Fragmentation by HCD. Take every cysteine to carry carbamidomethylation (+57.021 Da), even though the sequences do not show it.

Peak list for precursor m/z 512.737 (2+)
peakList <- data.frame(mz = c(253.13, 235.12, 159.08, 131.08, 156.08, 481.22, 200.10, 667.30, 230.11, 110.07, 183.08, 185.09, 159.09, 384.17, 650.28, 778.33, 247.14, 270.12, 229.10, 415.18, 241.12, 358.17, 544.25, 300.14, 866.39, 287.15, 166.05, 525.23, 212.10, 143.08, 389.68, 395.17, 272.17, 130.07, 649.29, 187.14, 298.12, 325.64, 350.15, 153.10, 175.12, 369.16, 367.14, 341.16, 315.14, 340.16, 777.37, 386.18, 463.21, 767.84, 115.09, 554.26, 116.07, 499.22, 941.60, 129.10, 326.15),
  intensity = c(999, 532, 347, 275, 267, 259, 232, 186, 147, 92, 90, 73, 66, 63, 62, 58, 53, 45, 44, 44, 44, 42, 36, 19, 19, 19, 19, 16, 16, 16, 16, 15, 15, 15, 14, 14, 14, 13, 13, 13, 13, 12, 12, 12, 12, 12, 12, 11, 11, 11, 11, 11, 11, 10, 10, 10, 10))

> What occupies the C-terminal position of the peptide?
Residue: histidine (H).

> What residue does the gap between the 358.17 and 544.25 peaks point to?
gap=186.08; residue=tryptophan (W); residue mass=186.08

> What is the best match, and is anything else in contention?
SAAQWPMPH
Match confidence: 0.99

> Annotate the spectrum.
110.07: imm. H
115.09: internal AA-CO
131.08: a2
143.08: internal AA
156.08: y1
159.08: b2
159.09: imm. W
200.10: internal AQ
212.10: b3-H2O
229.10: internal PM
230.11: b3
235.12: y2-H2O
241.12: y4^2+
253.13: y2
287.15: internal QW-CO
315.14: internal QW
326.15: internal PMP
340.16: b4-H2O
358.17: b4
384.17: y3
386.18: internal AQW
415.18: internal WPM
463.21: y4-H2O
481.22: y4
544.25: b5
667.30: y5
778.33: y6-NH3
866.39: y7